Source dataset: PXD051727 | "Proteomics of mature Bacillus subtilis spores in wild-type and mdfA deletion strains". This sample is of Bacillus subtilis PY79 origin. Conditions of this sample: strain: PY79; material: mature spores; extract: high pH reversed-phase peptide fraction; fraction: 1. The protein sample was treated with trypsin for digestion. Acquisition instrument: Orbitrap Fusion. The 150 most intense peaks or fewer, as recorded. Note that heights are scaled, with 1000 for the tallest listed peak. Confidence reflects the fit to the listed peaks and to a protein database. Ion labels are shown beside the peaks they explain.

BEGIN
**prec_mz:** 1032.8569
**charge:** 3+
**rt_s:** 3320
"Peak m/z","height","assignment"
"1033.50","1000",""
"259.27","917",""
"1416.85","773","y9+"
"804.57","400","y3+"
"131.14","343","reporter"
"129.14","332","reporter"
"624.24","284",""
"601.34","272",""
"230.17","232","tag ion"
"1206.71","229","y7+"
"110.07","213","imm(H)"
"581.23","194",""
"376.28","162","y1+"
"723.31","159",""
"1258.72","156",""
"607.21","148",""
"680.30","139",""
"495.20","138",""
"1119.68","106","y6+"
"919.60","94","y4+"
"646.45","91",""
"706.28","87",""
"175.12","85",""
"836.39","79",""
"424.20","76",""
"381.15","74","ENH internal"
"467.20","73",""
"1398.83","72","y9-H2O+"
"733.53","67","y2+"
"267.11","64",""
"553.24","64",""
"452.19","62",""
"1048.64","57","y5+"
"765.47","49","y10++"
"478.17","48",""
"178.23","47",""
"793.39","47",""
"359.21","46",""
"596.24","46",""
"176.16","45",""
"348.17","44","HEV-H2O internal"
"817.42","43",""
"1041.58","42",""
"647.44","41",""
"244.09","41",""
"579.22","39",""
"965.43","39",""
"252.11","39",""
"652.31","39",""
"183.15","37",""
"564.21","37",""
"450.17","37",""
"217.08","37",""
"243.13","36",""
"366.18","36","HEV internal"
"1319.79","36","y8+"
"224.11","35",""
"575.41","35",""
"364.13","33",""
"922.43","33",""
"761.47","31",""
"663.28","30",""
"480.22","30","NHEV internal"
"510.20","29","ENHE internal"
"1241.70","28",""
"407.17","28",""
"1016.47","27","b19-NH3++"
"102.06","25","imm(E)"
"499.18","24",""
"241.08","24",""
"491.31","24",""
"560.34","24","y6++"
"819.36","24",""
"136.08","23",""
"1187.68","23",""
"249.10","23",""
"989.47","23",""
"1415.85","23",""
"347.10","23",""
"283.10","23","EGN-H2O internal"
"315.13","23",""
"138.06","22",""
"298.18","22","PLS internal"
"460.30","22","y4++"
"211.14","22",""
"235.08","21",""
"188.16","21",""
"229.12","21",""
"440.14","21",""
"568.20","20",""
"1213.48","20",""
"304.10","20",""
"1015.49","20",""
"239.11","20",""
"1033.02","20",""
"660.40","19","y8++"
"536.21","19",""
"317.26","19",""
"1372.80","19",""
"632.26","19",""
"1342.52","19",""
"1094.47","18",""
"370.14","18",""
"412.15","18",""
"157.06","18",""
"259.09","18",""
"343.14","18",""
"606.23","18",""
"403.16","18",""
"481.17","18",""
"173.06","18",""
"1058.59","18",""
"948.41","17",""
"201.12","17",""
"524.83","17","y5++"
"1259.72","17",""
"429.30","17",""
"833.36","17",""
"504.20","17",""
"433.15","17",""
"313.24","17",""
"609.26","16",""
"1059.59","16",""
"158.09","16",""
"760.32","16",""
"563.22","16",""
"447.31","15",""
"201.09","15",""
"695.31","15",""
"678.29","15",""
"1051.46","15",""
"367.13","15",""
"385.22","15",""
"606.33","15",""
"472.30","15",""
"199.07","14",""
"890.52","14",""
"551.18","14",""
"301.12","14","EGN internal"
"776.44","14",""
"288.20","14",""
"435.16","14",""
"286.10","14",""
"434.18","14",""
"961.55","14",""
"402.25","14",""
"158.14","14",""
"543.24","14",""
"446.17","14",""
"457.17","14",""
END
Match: (ac)-AENHEVIEEGNSSELPLSAEDAK(tmt)K(tmt) (confidence 0.90)
Elemental formula: C126[13C]8H216N32[15N]2O49
Theoretical neutral mass: 3095.5664 Da
Protein's organism: Bacillus subtilis
Observed mass: 3095.549 Da